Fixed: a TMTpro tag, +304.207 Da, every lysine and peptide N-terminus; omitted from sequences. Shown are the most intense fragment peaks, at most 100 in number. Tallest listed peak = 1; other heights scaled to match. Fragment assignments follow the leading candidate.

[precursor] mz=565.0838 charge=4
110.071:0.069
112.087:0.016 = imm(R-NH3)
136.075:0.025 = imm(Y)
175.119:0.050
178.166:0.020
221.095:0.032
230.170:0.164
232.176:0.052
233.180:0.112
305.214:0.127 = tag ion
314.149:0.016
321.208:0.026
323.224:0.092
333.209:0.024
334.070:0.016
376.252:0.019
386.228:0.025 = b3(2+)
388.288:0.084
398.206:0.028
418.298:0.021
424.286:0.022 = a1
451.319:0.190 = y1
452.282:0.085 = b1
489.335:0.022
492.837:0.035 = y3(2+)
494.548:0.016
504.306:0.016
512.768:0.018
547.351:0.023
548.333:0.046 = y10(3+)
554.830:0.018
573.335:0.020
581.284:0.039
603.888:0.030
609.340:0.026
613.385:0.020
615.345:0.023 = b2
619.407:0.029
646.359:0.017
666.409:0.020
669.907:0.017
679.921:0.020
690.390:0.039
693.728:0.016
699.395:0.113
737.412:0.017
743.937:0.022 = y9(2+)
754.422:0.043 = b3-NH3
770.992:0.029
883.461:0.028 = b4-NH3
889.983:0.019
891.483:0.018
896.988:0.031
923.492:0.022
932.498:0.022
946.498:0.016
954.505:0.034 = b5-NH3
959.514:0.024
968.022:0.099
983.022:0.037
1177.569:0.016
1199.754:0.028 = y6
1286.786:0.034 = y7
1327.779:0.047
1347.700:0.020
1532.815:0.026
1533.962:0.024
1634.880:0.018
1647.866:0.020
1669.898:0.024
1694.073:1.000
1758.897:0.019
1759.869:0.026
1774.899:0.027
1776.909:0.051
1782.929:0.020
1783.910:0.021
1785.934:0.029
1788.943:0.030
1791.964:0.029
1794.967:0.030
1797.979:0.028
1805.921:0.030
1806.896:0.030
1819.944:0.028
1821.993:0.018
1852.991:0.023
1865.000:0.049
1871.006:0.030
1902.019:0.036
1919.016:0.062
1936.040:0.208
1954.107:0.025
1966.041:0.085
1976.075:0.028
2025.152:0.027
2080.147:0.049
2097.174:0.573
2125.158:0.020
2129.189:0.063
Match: FYREASSGATKK (prob. 90%)
Cleavages seen: 7 of 11; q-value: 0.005; Species: Mus musculus; Residues whose order the peaks leave open: E4-A5, S7-A9, T10-K11

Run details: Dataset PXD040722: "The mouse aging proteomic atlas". Origin (species): Mus musculus. Conditions of this sample: strain: C57BL/6J; genotype: wild type; mixed in run: ages 6, 15, 24 and 30 months. The protein sample was treated with trypsin for digestion. Instrument used: Orbitrap Fusion Lumos.